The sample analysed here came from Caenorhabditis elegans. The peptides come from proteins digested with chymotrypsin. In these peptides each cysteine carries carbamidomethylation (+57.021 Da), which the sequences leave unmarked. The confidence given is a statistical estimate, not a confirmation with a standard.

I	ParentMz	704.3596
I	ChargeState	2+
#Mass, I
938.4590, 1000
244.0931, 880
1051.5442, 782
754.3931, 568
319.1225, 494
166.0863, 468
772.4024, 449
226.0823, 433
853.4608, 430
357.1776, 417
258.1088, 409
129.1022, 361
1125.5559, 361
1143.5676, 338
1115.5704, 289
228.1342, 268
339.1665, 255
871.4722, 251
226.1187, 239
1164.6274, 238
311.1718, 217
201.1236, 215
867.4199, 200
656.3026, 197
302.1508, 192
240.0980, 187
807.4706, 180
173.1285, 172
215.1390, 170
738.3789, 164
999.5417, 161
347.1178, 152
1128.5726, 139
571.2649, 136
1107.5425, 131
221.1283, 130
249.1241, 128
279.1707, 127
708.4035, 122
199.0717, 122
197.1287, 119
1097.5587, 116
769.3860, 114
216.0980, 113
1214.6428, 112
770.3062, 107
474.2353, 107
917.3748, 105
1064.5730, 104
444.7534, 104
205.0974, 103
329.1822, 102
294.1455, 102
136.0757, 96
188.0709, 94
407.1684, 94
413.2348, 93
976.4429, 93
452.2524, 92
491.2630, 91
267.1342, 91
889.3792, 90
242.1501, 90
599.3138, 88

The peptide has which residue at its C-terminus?
It is phenylalanine (F).

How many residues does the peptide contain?
Residues: 12.

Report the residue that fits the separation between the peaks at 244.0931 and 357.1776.
It works out to 113.0845, which fits leucine or isoleucine (L/I) (residue mass 113.0841).

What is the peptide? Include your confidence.
ENILAERESTVF [confident]

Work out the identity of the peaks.
y1 at 166.0863, internal TV-CO at 173.1285, internal TV at 201.1236, a2 at 216.0980, b2-H2O at 226.0823, internal NI at 228.1342, b2 at 244.0931, a3 at 329.1822, b3-H2O at 339.1665, b3 at 357.1776, b4-H2O at 452.2524, y6 at 738.3789, y7 at 867.4199, y8 at 938.4590, y9 at 1051.5442, a10 at 1115.5704, b10-H2O at 1125.5559, b10 at 1143.5676, y10 at 1164.6274

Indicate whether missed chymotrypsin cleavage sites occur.
Count: 1. Location: after L4.

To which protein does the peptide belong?
glucuronosyltransferase (ugt-9, O01617), residues 294 to 305.